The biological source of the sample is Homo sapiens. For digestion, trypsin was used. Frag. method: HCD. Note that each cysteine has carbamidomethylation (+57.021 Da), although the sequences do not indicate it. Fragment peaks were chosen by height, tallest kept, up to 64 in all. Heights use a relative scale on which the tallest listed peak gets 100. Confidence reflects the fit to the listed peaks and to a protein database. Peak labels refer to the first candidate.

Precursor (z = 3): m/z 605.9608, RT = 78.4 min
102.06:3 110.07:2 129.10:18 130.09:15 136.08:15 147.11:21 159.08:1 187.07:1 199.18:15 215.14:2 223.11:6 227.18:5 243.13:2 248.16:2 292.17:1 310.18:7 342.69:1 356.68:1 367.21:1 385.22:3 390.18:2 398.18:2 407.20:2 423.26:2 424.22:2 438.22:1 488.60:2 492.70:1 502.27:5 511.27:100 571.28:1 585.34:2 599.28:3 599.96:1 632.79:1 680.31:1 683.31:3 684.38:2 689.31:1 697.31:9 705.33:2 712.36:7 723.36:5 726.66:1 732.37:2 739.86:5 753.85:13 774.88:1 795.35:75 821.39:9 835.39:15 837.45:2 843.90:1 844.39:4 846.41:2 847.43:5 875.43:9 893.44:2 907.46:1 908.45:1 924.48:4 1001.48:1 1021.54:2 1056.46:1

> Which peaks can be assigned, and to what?
| m/z | ion |
|---|---|
| 147.11 | y1 +K |
| 310.18 | y2 +Y |
| 423.26 | y3 +L |
| 837.45 | y6 +ERE |
| 924.48 | y7 +S |
| 1021.54 | y8 +P |
| 511.27 | y8^2 |
| 407.20 | b3 +SYR |
| 680.31 | b5 +LC |
| 795.35 | b6 +D |
| 398.18 | b6^2 |
| 632.79 | b10^2 |
| 697.31 | b11^2 +E |
| 753.85 | b12^2 +L |
| 835.39 | b13^2 +Y |
| 129.10 | y1-H2O |
| 130.09 | y1-NH3 |
| 292.17 | y2-H2O |
| 907.46 | y7-NH3 |
| 502.27 | y8-H2O^2 |
| 774.88 | y12-NH3^2 |
| 390.18 | b3-NH3 |
| 223.11 | a2 |
| 599.96 | p-H2O^3 |
| 215.14 | internal EL-CO |
| 243.13 | internal EL |
| 599.28 | internal PSERE |
| 712.36 | internal PSEREL |
| 102.06 | E immonium |
| 136.08 | Y immonium |

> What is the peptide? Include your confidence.
  SYRLCDPSERELYK, probability 0.99

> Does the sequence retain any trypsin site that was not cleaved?
No cut occurred after R3 and R10, so the count is 2.

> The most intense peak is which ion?
At m/z 511.27: y8^2, corresponding to the last 8 residues (PSERELYK), charge 2+.